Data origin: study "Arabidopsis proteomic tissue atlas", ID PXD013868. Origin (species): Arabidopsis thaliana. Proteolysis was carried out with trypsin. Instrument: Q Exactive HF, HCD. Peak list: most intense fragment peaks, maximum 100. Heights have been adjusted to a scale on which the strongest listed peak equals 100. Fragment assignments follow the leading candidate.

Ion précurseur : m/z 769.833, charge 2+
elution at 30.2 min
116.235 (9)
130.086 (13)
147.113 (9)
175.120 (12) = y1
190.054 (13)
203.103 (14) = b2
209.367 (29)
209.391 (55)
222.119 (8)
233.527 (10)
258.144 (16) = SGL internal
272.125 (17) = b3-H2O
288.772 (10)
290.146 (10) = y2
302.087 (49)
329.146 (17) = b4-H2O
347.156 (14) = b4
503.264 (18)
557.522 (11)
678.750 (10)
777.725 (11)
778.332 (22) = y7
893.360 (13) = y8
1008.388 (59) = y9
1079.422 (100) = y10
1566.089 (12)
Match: TTSGLADDASNSEDR
Est. probability: 99%
Also possible: none
PTMs: none
Formula: C58H95N19O30
Matched intensity: 52%